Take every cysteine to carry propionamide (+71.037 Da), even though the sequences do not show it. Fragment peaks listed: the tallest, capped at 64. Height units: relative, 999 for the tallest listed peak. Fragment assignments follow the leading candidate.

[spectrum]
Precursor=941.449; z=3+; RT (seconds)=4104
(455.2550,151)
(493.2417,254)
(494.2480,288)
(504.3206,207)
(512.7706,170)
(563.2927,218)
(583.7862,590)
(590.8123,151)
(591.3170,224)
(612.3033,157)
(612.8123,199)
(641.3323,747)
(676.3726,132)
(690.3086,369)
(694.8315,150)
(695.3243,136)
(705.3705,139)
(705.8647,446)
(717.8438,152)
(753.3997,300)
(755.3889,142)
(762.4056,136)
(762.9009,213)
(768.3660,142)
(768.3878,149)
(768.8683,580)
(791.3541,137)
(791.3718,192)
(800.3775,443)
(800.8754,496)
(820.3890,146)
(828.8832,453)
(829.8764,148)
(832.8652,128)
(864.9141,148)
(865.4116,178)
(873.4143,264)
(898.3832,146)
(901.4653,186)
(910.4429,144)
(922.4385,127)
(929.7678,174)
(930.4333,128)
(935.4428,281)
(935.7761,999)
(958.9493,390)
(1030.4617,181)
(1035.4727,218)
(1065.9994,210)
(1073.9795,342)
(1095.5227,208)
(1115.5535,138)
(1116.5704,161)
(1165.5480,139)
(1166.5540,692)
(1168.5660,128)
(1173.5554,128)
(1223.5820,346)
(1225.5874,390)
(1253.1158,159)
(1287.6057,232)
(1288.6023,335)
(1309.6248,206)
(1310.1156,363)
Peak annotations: y4 493.2417 | y6 753.3997 | y9 1115.5535 | y11 1287.6057 | y12(2+) 694.8315 | y14(2+) 800.3775 | y15(2+) 828.8832 | y19(2+) 1030.4617 | y20(2+) 1073.9795 | b6 563.2927 | b7 676.3726 | b9 910.4429 | b11 1095.5227 | b12 1166.5540 | b12(2+) 583.7862 | b13 1223.5820 | b13(2+) 612.3033 | b15(2+) 717.8438 | b16(2+) 768.3660 | b21(2+) 1035.4727 | b23(2+) 1165.5480 | y14-H2O(2+) 791.3718 | p-H2O(3+) 935.4428 | p-NH3(3+) 935.7761 | y14(2+) iso1 800.8754 | y11 iso1 1288.6023
Best match: HTGPGILSM(ox)ANAGPNTN(deam)GSQFFICTAK
Confidence: 0.60
Alternative assignments: none close
Neutral mass: 2821.325 Da

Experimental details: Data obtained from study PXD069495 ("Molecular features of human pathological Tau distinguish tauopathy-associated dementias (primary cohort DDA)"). Origin (species): Homo sapiens. Experimental condition: material: cerebral cortex; clinical group: chronic traumatic encephalopathy; extract: sarkosyl-insoluble fraction. The proteins were cleaved with trypsin. Spectra were acquired on timsTOF Pro.